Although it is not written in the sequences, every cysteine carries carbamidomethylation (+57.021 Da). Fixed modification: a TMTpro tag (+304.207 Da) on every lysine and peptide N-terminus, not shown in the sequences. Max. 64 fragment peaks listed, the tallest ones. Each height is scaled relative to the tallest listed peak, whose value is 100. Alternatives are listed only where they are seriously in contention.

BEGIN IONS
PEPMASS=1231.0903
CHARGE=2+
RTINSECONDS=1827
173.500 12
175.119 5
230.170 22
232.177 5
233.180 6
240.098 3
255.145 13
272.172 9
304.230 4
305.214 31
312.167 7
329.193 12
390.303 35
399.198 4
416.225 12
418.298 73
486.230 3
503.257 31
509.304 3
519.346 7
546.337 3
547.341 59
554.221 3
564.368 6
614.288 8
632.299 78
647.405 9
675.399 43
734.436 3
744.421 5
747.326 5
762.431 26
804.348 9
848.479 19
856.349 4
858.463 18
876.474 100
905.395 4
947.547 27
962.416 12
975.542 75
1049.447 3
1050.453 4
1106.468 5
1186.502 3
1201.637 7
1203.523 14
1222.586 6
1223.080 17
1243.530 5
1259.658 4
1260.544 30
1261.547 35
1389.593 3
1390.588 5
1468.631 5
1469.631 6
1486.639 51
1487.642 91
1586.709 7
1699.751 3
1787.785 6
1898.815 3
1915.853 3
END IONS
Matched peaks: y1 (175.119), y2 (272.172), y3 (329.193), y4 (416.225), y5 (503.257), y6 (632.299), y7 (747.326), y8 (804.348), y9 (905.395), y10 (962.416), y11 (1049.447), y12 (1106.468), y13 (1203.523), y14 (1260.544), y15 (1389.593), y16 (1486.639), y18 (1699.751), b1 (418.298), b2 (547.341), b3 (675.399), b4 (762.431), b5 (876.474), b6 (975.542), b8 (1201.637), y2-NH3 (255.145), y3-NH3 (312.167), y4-NH3 (399.198), y5-NH3 (486.230), y6-H2O (614.288), y13-NH3 (1186.502), y16-H2O (1468.631), b4-H2O (744.421), b5-H2O (858.463), a1 (390.303), a2 (519.346), a3 (647.405), a4 (734.436), a5 (848.479), a6 (947.547), precursor-NH3^2 (1222.586), cleaved tag (305.214), y11 M+1 (1050.453), precursor-NH3^2 M+1 (1223.080), y14 M+1 (1261.547), y15 M+1 (1390.588), y16-H2O M+1 (1469.631), y16 M+1 (1487.642)
Suggested sequence: LEQSNVPEGPGSGTGDESSGPR (99%)
Theoretical neutral mass: 2460.1689 Da
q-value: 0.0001
Taxon: Rattus norvegicus
Neutral mass: 2460.166 Da
Order not shown by the fragments: none

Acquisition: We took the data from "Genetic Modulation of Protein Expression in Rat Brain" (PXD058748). Sample species: Rattus norvegicus. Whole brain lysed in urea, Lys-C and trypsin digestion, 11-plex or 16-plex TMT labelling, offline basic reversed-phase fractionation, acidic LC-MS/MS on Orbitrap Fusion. Sample details: material: whole brain. The digesting enzyme was trypsin. Instrument: Orbitrap Fusion; fragmentation: HCD.